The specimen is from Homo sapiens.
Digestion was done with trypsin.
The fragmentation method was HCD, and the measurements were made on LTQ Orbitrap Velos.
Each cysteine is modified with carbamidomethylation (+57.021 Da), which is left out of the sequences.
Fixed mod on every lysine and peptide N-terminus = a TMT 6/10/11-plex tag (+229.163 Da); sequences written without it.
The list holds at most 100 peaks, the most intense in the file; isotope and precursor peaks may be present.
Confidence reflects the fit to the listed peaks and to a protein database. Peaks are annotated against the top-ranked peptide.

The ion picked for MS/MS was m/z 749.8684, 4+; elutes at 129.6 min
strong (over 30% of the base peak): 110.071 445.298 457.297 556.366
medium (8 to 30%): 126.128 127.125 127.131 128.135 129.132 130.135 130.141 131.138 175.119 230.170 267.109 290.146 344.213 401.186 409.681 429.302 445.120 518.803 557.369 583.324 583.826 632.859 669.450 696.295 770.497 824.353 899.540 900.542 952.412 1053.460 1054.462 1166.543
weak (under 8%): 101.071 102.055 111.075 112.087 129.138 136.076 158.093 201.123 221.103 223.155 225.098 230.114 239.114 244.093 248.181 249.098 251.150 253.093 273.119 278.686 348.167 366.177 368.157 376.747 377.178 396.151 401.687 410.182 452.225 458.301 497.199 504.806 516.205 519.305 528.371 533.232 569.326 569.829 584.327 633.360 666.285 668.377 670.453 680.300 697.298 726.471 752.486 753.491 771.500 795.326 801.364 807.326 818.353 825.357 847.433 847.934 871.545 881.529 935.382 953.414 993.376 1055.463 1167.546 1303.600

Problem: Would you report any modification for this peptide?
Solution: No, nothing to report.

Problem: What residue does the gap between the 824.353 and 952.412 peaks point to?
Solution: The two peaks differ by 128.059; this matches glutamine (Q), residue mass 128.059.

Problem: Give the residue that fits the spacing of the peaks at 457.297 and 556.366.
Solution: The observed gap, 99.069, agrees with the residue mass of valine (V), 99.068.

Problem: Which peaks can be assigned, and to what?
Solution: 101.07 is imm. Q | 102.06 is imm. E | 110.07 is imm. H | 111.08 is imm. H M+1 | 112.09 is imm. R-NH3 | 126.13 is reporter | 127.13 is reporter | 127.13 is reporter | 128.14 is reporter | 129.13 is reporter | 129.14 is reporter | 130.14 is reporter | 130.14 is reporter | 131.14 is reporter | 136.08 is imm. Y | 158.09 is y1-NH3 | 175.12 is y1 | 223.16 is HL-CO internal | 225.10 is DH-CO internal | 230.11 is TQ internal | 230.17 is whole tag | 239.11 is EH-CO internal | 244.09 is QD internal | 249.10 is EH-H2O internal | 251.15 is HL internal | 253.09 is DH internal | 267.11 is EH internal | 273.12 is y2-NH3 | 290.15 is y2 | 344.21 is b1 | 348.17 is HEV-H2O internal | 366.18 is HEV internal | 368.16 is TEH internal | 396.15 is EHE internal | 429.30 is a2 | 457.30 is b2 | 458.30 is b2 M+1 | 497.20 is TEHE internal | 516.21 is y4-NH3 | 518.80 is b7++ | 519.31 is b7++ M+1 | 528.37 is a3 | 533.23 is y4 | 556.37 is b3 | 557.37 is b3 M+1 | 583.32 is b8++ | 583.83 is b8++ M+1 | 584.33 is b8++ M+2 | 632.86 is b9++ | 633.36 is b9++ M+1 | 668.38 is b10++ | 669.45 is b4 | 670.45 is b4 M+1 | 696.30 is y5 | 697.30 is y5 M+1 | 752.49 is b5-H2O | 753.49 is b5-H2O M+1 | 770.50 is b5 | 771.50 is b5 M+1 | 807.33 is y6-NH3 | 824.35 is y6 | 825.36 is y6 M+1 | 847.43 is b13++ | 847.93 is b13++ M+1 | 871.55 is a6 | 881.53 is b6-H2O | 899.54 is b6 | 900.54 is b6 M+1 | 935.38 is y7-NH3 | 952.41 is y7 | 953.41 is y7 M+1 | 1053.46 is y8 | 1054.46 is y8 M+1 | 1055.46 is y8 M+2 | 1166.54 is y9 | 1167.55 is y9 M+1 | 1303.60 is y10

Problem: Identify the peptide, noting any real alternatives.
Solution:
  NIVITEHEVAQDDHLTQQYNEDR [high]

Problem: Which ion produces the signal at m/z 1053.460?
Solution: m/z 1053.460 is labelled y8, which refers to the last 8 residues (TQQYNEDR), charge 1+.

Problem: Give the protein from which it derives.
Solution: Semenogelin-2 (SEMG2, Q02383), residues 555 to 577.

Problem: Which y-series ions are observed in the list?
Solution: y1, y2, y4, y5, y6, y7, y8, y9 and y10.

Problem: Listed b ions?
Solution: b1, b2, b3, b4, b5, b6, b7, b8, b9, b10 and b13.